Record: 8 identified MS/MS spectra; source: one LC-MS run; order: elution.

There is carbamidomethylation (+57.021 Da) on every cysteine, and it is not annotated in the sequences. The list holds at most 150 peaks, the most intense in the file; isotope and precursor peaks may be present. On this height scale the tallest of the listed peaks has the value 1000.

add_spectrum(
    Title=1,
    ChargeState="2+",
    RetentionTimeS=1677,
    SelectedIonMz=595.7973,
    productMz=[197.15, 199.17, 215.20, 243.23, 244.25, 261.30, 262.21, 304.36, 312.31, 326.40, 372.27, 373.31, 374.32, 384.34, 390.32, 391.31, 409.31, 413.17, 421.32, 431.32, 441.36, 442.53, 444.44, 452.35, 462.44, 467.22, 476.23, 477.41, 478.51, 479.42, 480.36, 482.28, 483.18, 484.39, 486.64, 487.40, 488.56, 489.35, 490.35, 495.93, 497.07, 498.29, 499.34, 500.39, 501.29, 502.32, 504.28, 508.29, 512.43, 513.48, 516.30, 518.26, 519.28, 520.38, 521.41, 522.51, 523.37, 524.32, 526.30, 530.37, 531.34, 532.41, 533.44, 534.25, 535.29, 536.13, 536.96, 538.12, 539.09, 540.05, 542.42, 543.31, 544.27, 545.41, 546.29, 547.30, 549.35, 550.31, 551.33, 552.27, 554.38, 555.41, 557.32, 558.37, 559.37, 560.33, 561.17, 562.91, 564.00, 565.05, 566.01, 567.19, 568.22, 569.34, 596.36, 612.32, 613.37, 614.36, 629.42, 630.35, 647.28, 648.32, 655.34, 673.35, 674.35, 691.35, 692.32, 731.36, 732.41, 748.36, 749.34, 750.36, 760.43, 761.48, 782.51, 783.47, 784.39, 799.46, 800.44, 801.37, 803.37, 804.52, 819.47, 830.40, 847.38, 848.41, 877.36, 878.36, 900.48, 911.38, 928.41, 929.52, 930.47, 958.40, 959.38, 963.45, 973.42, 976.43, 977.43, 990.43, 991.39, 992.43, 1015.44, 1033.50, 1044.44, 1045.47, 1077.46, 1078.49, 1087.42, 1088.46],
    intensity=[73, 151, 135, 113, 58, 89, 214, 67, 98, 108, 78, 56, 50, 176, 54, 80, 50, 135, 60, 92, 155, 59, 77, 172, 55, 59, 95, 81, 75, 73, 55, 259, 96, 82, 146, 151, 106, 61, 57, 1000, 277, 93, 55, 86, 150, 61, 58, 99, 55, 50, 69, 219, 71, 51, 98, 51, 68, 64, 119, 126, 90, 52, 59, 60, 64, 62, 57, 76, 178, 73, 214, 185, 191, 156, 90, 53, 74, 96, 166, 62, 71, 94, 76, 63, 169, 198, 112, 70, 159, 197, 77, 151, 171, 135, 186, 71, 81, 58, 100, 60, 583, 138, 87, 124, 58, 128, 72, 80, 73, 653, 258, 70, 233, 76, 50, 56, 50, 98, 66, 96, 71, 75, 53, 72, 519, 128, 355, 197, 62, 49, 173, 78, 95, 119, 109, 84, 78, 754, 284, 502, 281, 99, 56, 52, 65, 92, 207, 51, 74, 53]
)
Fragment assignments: 390.32: y3 +ENK; 518.26: y4 +Q; 647.28: y5 +E; 760.43: y6 +L; 847.38: y7 +S; 976.43: y8 +E; 1077.46: y9 +T; 215.20: b2 +IT; 431.32: b4 +ES; 544.27: b5 +L; 673.35: b6 +E; 801.37: b7 +Q; 930.47: b8 +E; 1044.44: b9 +N; 830.40: y7-NH3; 958.40: y8-H2O; 197.15: b2-H2O; 413.17: b4-H2O; 526.30: b5-H2O; 655.34: b6-H2O; 516.30: a5; 519.28: y4 isotope; 648.32: y5 isotope; 674.35: b6 isotope; 761.48: y6 isotope; 848.41: y7 isotope; 977.43: y8 isotope; 1078.49: y9 isotope
Best candidate: ITESLEQENK
Match probability: 99%
Next best: -

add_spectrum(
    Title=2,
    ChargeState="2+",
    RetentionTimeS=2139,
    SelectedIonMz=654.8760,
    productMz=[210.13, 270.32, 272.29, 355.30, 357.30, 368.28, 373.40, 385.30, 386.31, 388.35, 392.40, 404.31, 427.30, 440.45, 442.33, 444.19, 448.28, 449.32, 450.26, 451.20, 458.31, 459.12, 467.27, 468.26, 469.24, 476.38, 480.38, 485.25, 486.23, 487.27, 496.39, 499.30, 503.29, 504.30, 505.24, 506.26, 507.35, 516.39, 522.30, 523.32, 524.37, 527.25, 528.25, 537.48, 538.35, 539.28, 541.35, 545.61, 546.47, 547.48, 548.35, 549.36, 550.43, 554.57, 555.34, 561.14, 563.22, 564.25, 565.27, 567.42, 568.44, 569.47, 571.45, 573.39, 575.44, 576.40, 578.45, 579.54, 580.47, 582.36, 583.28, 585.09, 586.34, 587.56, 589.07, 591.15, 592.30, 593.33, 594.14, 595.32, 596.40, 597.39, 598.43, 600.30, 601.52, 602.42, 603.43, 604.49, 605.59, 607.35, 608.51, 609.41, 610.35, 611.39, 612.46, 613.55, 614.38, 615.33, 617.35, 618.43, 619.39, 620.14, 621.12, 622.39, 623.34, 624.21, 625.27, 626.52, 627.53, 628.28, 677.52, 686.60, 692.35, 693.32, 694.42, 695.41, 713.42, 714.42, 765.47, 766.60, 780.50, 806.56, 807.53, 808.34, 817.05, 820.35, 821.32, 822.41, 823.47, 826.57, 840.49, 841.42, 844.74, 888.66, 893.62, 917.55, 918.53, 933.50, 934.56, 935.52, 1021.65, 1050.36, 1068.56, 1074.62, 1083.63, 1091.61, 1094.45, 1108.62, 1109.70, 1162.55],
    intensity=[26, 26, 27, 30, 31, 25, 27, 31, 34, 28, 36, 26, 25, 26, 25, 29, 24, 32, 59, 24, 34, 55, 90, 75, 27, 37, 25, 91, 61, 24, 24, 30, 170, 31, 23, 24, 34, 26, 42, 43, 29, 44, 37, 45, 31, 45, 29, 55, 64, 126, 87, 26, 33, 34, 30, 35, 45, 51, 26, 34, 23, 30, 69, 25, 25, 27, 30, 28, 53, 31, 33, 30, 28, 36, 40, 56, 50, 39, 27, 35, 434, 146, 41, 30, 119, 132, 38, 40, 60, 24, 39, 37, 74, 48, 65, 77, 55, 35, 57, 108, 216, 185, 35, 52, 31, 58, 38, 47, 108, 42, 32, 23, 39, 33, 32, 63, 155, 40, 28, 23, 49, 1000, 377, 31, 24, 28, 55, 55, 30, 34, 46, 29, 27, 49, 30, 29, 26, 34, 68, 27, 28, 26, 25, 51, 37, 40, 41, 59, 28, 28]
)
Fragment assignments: 442.33: y4; 499.30: y5 +G; 596.40: y6 +P; 806.56: y8 +PL; 934.56: y9 +Q; 1021.65: y10 +S; 1108.62: y11 +S; 503.29: b5; 600.30: b6 +P; 713.42: b7 +L; 485.25: b5-H2O; 582.36: b6-H2O; 583.28: b6-NH3; 695.41: b7-H2O; 504.30: b5 isotope; 597.39: y6 isotope; 714.42: b7 isotope; 807.53: y8 isotope; 935.52: y9 isotope; 1109.70: y11 isotope
Best candidate: VTSSQPLPGPVVK
Match probability: 85%
Next best: KPEQLPLDAVAK 10%
More than one peptide fits the precursor and some of the fragments.

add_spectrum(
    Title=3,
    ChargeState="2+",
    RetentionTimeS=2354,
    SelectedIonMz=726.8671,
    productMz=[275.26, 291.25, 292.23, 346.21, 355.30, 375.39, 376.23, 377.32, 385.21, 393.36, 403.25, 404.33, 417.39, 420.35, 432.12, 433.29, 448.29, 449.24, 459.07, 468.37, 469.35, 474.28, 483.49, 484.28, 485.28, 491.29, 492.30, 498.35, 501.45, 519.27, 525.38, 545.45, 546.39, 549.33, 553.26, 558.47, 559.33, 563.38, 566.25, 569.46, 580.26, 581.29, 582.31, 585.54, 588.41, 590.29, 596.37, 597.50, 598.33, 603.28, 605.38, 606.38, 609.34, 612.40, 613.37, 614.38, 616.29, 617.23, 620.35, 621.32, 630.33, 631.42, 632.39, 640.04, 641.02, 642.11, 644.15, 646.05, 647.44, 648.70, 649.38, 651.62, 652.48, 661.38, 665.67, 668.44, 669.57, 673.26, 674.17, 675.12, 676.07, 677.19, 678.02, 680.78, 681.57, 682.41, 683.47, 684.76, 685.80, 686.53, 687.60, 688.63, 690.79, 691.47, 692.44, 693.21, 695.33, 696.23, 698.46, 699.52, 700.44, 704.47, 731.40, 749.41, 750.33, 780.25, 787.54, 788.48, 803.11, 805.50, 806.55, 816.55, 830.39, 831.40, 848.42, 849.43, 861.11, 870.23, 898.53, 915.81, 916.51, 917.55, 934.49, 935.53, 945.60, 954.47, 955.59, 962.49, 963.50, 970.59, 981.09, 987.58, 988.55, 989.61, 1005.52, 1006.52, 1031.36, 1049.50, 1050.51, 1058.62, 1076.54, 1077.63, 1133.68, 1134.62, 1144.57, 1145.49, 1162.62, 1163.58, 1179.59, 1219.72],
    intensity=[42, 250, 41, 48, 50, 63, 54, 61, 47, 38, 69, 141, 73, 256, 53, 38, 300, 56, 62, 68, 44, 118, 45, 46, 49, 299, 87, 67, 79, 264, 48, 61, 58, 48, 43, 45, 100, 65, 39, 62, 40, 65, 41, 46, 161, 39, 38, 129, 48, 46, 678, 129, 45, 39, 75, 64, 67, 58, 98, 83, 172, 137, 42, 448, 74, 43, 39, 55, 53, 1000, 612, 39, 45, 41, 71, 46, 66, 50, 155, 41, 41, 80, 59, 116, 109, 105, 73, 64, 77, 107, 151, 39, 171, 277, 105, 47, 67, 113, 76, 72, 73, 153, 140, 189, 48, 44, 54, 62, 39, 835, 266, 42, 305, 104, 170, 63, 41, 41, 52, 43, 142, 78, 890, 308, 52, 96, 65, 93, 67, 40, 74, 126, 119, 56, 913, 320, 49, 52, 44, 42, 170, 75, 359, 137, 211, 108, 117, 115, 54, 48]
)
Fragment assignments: 291.25: y3 +GSK; 404.33: y4 +I; 605.38: y6 +NS; 704.47: y7 +V; 805.50: y8 +T; 934.49: y9 +E; 1005.52: y10 +A; 1076.54: y11 +A; 1133.68: y12 +G; 648.70: y13++ +Y; 377.32: b4; 448.29: b5 +A; 519.27: b6 +A; 749.41: b8 +ET; 848.42: b9 +V; 962.49: b10 +N; 1049.50: b11 +S; 1162.62: b12 +I; 1219.72: b13 +G; 474.28: y5-NH3; 788.48: y8-NH3; 916.51: y9-H2O; 987.58: y10-H2O; 1058.62: y11-H2O; 640.04: y13-H2O++; 630.33: b7-H2O; 731.40: b8-H2O; 830.39: b9-H2O; 1144.57: b12-H2O; 420.35: a5; 620.35: a7; 491.29: y5 or a6; 449.24: b5 isotope; 606.38: y6 isotope; 750.33: b8 isotope; 806.55: y8 isotope; 831.40: b9-H2O isotope; 849.43: b9 isotope; 935.53: y9 isotope; 963.50: b10 isotope; 1006.52: y10 isotope; 1050.51: b11 isotope; 1077.63: y11 isotope; 1134.62: y12 isotope; 1145.49: b12-H2O isotope
Best candidate: GVYGAAETVNSIGSK
Match probability: 99%
Next best: -

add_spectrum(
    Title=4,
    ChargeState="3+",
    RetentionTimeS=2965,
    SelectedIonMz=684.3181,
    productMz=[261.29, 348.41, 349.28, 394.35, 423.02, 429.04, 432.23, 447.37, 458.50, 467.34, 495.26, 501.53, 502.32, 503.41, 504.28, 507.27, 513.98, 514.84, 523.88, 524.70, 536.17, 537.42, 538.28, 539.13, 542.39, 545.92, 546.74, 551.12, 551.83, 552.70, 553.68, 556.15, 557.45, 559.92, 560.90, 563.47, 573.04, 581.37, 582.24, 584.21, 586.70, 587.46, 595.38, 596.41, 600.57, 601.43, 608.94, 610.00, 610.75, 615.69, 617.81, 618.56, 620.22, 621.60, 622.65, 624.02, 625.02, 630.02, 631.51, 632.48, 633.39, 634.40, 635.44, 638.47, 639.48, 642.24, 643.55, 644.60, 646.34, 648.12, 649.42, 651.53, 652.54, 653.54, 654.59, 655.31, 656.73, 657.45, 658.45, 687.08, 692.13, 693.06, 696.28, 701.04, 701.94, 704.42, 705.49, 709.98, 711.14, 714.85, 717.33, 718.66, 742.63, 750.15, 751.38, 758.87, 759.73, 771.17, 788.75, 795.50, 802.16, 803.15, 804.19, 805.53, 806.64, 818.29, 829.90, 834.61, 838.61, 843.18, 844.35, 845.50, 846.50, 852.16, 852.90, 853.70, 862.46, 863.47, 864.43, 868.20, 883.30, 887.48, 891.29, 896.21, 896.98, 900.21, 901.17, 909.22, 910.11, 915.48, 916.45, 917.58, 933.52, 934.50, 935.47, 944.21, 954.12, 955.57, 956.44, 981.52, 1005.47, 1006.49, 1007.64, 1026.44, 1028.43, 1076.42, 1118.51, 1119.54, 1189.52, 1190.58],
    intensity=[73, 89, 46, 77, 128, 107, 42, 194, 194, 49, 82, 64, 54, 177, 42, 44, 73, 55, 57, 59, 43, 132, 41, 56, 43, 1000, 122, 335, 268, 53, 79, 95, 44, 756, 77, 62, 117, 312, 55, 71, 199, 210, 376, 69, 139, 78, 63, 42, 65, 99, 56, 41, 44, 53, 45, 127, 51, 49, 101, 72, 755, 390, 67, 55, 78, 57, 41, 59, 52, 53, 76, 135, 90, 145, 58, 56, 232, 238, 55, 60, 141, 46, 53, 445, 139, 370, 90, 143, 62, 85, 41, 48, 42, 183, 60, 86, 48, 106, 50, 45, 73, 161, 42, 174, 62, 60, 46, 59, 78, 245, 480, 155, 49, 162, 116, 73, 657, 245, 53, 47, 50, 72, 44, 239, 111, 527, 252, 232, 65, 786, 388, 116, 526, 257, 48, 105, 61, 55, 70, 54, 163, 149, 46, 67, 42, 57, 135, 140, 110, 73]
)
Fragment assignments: 261.29: y3 +GGK; 348.41: y4 +S; 447.37: y5 +V; 633.39: y6 +W; 704.42: y7 +A; 805.53: y8 +T; 862.46: y9 +G; 933.52: y10 +A; 581.37: y12++ +DI; 758.87: y15++ +AHM(+15.99); 852.16: y16++ +W; 909.22: y17++ +N; 1005.47: b8; 503.41: b8++; 1118.51: b9 +I; 559.92: b9++; 1189.52: b10 +A; 595.38: b10++; 624.02: b11++ +G; 709.98: b13++ +TA; 803.15: b14++ +W; 896.21: b16++ +VS; 701.04: b13-H2O++; 634.40: y6 isotope; 705.49: y7 isotope; 806.64: y8 isotope; 863.47: y9 isotope; 934.50: y10 isotope; 1190.58: b10 isotope
Best candidate: AYNWAHM(+15.99)DIAGTAWVSGGK
Match probability: 98%
Next best: -

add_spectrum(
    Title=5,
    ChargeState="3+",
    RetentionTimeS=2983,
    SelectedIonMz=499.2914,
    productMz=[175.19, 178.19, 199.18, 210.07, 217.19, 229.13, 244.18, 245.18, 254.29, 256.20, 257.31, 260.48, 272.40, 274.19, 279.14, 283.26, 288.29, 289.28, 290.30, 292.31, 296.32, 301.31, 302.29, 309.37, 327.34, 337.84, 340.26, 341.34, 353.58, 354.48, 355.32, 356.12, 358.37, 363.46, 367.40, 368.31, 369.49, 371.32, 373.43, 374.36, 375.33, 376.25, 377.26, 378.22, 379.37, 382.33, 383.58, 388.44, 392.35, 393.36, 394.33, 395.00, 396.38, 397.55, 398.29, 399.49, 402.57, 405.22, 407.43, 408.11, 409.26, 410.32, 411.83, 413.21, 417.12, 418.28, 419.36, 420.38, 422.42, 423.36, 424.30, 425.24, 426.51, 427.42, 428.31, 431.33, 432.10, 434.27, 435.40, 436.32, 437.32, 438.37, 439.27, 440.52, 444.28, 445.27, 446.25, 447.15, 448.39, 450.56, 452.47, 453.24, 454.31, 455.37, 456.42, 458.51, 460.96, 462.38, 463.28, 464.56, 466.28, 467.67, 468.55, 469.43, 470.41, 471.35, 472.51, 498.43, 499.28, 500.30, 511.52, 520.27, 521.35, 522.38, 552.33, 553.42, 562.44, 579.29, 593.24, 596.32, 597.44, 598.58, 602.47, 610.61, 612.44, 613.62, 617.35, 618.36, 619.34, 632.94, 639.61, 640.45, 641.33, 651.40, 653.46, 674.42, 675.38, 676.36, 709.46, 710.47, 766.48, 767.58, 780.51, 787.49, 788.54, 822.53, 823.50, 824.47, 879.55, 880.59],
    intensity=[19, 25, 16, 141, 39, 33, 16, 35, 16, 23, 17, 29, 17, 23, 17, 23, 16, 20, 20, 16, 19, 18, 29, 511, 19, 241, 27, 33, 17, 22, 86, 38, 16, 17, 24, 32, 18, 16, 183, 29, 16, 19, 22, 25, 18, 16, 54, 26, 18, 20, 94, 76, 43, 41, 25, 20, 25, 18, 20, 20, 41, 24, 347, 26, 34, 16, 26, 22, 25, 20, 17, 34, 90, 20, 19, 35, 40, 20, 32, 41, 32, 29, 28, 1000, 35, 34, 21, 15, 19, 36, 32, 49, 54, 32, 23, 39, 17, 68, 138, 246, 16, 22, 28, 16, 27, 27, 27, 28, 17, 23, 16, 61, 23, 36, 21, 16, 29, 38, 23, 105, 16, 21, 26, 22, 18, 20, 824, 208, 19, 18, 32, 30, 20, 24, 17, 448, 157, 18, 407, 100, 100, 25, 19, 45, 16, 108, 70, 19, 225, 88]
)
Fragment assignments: 373.43: y3 +PTR; 520.27: y4 +F; 617.35: y5 +P; 309.37: y5++; 674.42: y6 +G; 337.84: y6++; 787.49: y7 +L; 394.33: y7++; 398.29: b4; 596.32: b6 +VV; 709.46: b7 +L; 822.53: b8 +L; 411.83: b8++; 879.55: b9 +G; 440.52: b9++; 355.32: b7++ or y3-H2O; 374.36: y3 isotope; 521.35: y4 isotope; 597.44: b6 isotope; 618.36: y5 isotope; 675.38: y6 isotope; 710.47: b7 isotope; 788.54: y7 isotope; 823.50: b8 isotope; 880.59: b9 isotope
Best candidate: DGKPVVLLGPFPTR
Match probability: 99%
Next best: -

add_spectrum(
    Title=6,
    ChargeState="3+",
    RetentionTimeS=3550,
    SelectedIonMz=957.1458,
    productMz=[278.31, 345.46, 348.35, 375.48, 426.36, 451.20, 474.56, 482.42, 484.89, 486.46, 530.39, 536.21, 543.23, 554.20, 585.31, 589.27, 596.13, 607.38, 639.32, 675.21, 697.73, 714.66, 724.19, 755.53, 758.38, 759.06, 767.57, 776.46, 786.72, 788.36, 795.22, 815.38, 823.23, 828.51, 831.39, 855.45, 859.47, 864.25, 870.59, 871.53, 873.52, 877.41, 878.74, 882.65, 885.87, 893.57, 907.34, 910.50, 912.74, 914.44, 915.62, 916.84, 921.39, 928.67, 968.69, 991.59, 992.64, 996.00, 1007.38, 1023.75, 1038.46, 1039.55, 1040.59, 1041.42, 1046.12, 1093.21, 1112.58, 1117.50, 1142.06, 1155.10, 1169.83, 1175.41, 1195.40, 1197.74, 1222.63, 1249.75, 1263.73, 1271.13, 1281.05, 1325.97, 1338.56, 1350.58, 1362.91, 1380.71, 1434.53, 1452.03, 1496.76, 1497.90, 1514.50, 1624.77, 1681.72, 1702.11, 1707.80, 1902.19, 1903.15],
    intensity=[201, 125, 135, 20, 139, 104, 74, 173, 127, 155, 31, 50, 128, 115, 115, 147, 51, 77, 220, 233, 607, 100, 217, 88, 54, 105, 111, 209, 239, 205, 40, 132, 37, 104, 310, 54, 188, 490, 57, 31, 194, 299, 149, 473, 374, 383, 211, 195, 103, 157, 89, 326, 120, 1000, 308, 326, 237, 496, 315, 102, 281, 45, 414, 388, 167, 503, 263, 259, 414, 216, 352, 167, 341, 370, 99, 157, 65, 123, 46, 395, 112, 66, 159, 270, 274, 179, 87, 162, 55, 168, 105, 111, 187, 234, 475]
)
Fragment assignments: 345.46: y3 +GLR; 474.56: y4 +E; 968.69: y9; 484.89: y9++; 928.67: b9; 1169.83: b12 +IAG; 1325.97: b14 +GV; 815.38: b17++ +DST; 1902.19: b20 +SDA; 1142.06: b24++; 870.59: y18-H2O++; 1023.75: b10-H2O; 755.53: b16-H2O++; 907.34: b19-H2O++
Best candidate: IALGQIDCGIAGGVDSTSDAPIAVNEGLR
Match probability: 90%
Next best: -

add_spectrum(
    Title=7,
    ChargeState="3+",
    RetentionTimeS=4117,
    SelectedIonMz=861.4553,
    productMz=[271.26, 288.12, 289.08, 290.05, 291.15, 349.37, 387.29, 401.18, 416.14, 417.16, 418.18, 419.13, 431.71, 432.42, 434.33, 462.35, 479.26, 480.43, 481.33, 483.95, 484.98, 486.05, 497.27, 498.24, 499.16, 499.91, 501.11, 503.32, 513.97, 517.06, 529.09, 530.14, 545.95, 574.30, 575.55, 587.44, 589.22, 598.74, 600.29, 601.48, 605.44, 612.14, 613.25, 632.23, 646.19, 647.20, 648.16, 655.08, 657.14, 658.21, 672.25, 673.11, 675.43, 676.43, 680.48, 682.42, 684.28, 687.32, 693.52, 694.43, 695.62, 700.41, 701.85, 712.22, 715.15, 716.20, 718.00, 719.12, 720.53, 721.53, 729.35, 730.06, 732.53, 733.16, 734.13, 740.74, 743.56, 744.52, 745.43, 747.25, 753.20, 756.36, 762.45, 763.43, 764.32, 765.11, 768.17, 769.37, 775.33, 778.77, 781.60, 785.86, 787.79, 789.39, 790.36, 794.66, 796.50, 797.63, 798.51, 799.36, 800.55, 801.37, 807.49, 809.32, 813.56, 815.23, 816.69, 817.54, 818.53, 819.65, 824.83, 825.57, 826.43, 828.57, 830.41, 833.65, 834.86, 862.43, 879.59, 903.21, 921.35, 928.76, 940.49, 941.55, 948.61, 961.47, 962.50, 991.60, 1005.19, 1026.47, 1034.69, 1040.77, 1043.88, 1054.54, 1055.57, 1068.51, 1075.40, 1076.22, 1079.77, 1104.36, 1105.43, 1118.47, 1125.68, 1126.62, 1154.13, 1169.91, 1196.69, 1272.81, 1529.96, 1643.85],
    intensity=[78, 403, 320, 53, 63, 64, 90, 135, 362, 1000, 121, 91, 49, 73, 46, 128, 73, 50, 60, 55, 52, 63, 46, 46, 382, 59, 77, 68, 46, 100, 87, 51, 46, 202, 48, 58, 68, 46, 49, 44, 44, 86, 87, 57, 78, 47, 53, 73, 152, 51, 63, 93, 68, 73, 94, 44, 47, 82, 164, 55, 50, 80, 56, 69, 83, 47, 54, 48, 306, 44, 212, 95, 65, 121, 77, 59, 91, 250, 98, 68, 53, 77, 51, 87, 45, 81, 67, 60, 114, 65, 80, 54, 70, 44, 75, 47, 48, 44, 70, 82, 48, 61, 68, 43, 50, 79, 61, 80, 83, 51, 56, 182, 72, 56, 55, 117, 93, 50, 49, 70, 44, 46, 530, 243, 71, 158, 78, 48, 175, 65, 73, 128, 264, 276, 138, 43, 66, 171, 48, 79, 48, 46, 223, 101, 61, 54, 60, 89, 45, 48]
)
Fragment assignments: 503.32: y5; 574.30: y6 +A; 288.12: y6++; 687.32: y7 +L; 744.52: y8 +G; 940.49: y10 +PV; 1054.54: y11 +N; 1125.68: y12 +A; 1272.81: y13 +F; 1043.88: y21++; 497.27: b5; 693.52: b7 +PV; 879.59: b9 +SV; 1026.47: b10 +M(+15.99); 1196.69: b12 +GL; 729.35: b14++ +NF; 765.11: b15++ +A; 1005.19: b20++; 1040.77: b21++ +A; 1076.22: b22++ +A; 825.57: y9-H2O; 675.43: b7-H2O; 762.45: b8-H2O; 763.43: b8-NH3; 720.53: b14-H2O++; 694.43: b7 isotope; 745.43: y8 isotope; 764.32: b8-NH3 isotope; 941.55: y10 isotope; 1055.57: y11 isotope; 1126.62: y12 isotope
Best candidate: QPASLPVSVM(+15.99)GLNFANPVGLAAGLDK
Match probability: 99%
Next best: -

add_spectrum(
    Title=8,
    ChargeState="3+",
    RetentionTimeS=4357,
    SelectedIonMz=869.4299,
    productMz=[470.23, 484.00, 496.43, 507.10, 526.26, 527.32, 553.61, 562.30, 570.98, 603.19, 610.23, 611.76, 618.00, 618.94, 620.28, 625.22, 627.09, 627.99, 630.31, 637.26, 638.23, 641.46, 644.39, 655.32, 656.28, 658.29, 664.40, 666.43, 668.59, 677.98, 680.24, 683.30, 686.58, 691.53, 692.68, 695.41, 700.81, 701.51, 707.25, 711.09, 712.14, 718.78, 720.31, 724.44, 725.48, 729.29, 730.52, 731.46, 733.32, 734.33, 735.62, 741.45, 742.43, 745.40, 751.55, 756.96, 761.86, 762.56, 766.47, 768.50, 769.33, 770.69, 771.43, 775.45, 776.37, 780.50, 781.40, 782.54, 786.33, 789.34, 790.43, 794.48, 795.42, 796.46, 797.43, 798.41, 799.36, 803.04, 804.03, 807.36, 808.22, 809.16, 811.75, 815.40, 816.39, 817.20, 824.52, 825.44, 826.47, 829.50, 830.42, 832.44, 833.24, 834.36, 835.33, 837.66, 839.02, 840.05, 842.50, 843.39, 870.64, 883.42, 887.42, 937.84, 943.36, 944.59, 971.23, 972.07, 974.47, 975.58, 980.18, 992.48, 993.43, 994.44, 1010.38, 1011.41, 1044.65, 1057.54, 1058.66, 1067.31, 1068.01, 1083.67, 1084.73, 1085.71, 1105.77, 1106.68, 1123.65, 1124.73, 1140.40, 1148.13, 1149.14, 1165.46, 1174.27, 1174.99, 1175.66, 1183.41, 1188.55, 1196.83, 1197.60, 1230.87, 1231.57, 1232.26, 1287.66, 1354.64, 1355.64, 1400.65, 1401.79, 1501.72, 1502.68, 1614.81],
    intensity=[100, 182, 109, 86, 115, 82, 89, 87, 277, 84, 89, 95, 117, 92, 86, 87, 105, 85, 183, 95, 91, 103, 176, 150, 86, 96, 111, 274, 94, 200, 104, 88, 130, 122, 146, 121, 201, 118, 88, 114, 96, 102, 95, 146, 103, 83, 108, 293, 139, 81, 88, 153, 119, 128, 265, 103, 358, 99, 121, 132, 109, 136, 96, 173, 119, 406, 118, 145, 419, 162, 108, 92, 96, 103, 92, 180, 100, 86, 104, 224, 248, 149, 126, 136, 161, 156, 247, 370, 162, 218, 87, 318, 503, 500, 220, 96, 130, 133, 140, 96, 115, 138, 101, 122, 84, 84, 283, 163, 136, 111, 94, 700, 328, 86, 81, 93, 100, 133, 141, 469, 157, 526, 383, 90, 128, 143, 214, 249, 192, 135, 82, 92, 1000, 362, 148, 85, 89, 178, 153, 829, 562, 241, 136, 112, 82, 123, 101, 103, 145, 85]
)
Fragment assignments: 630.31: y5; 731.46: y6 +T; 832.44: y7 +T; 992.48: y8 +C; 775.45: y13++; 971.23: y17++; 1148.13: y21++; 1196.83: y22++ +P; 666.43: b7; 829.50: b8 +Y; 943.36: b10 +GG; 1057.54: b11 +N; 1354.64: b14 +PAE; 677.98: b14++; 1501.72: b15 +F; 751.55: b15++; 1614.81: b16 +I; 1174.27: b22++; 1230.87: b23++ +I; 830.42: b8 isotope; 993.43: y8 isotope; 1355.64: b14 isotope
Best candidate: DVPPGTVYGGNPAEFICTTEQLIK
Match probability: 99%
Next best: -

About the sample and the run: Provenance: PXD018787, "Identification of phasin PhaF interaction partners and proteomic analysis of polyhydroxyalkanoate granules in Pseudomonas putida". The sample analysed here came from Pseudomonas putida KT2440. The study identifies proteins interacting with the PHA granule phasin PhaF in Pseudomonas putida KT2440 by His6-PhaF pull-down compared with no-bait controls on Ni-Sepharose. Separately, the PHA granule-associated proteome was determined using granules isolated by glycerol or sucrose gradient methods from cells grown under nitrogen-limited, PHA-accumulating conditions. The sample: strain: KT2440; material: PHA granules; medium: M63 nitrogen-limited minimal medium with 15 mM sodium octanoate; time: 24 hours; extract: sucrose gradient granule isolation. Digest: trypsin. Precursors were fragmented using CID; instrument: LTQ Orbitrap Velos. The fragment scans are low resolution (about ±0.5 m/z).